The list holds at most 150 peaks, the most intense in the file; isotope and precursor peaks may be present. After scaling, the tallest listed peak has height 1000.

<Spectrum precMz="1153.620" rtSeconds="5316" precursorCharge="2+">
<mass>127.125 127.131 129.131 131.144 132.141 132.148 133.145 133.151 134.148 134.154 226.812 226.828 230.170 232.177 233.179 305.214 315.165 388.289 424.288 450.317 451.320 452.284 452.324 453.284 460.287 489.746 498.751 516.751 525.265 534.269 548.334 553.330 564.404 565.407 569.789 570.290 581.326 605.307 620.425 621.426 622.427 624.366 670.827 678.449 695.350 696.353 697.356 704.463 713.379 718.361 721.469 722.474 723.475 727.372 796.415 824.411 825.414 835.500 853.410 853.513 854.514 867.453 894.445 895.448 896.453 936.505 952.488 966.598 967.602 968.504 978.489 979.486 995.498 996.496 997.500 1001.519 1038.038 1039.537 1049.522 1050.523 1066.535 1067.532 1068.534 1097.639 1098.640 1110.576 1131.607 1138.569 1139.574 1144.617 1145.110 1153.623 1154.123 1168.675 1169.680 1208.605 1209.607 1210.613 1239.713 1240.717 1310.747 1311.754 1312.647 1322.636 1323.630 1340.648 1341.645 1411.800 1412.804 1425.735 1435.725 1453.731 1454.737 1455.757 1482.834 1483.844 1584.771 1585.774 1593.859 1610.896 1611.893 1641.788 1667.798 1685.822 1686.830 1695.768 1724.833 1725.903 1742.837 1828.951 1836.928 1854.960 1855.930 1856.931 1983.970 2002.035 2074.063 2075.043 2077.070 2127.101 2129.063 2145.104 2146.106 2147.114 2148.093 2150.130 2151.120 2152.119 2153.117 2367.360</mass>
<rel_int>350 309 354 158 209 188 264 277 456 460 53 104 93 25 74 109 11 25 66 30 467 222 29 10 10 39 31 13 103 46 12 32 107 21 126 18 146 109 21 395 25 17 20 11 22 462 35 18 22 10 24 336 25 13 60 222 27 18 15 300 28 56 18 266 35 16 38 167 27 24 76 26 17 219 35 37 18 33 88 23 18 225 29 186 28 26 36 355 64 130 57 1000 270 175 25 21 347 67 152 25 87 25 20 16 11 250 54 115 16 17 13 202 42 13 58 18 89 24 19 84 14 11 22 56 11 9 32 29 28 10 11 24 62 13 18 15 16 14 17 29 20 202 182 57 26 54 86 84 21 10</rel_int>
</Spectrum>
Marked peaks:
precursor²⁺ 1153.623
y1 451.320
b3 696.353
reporter ion 134.154
reporter ion 134.148
y3 621.426
b8 1138.569
reporter ion 129.131
reporter ion 127.125
b9 1209.607
y4 722.474
reporter ion 127.131
y5 853.513
reporter ion 133.151
precursor²⁺ M+1 1154.123
b5 895.448
reporter ion 133.145
b10 1340.648
b7 1067.532
b1 452.284
b4 824.411
b6 996.496
reporter ion 132.141
b11 1453.731
reporter ion 132.148
y7 1097.639
y8 1168.675
y6 966.598
reporter ion 131.144
y9 1239.713
b2 581.326
precursor-H2O²⁺ 1144.617
y11 1411.800
cleaved tag 305.214
y2 564.404
b12 1584.771
b7-H2O 1049.522
y10 1310.747
y13 1610.896
b6-H2O 978.489
b9 M+1 1210.613
a1 424.288
b8 M+1 1139.574
b15 1855.930
a4 796.415
y12 1482.834
precursor-H2O²⁺ M+1 1145.110
a5 867.453
b13 1685.822
b10 M+1 1341.645
b11 M+1 1454.737
b3 M+1 697.356
b6 M+1 997.500
b5 M+1 896.453
a7 1039.537
a2 553.330
b14-H2O 1724.833
b7 M+1 1068.534
y1 M+1 452.324
y5 M+1 854.514
b14 1742.837
y7 M+1 1098.640
y6 M+1 967.602
b4 M+1 825.414
a8 1110.576
b6-H2O M+1 979.486
y8 M+1 1169.680
y9 M+1 1240.717
y4 M+1 723.475
y10 M+1 1311.754
y3 M+1 622.427
y15 1854.960
b12 M+1 1585.774
a6 968.504
b7-H2O M+1 1050.523
b13-H2O 1667.798
y2 M+1 565.407
a10 1312.647
y13-NH3 1593.859
y4-H2O 704.463
y12 M+1 1483.844
y5-H2O 835.500
a11 1425.735
b10-H2O 1322.636
y11 M+1 1412.804
y13 M+1 1611.893
b15 M+1 1856.931
b11-H2O 1435.725
internal-ATAA 315.165
b10-H2O M+1 1323.630
b13 M+1 1686.830
b1 M+1 453.284
ID: (tmtpro)-FEDQATAAAMLMTGIK(tmtpro) (firm, 99%)
Modifications: a TMTpro tag on the N-terminus and a TMTpro tag on K16; Molecular formula: C89[13C]14H170N20[15N]4O30S2; Monoisotopic mass: 2305.2307 Da; Explained intensity: 84%; Bond coverage: 15 of 15; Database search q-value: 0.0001; Protein: ATP synthase subunit beta (atpD, Q6MGM7); Precursor neutral mass: 2305.225 Da; Order not shown by the fragments: none

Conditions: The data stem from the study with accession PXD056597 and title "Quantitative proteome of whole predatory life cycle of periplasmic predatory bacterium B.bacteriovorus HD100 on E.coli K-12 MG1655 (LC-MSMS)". The sample originates from Bdellovibrio bacteriovorus HD100. Experimental condition: strain: HD100 and K-12 MG1655; material: cell pellet; genotype: wild type; medium: Ca/HEPES buffer. The protease used was trypsin. For these measurements the instrument was Orbitrap Fusion Lumos.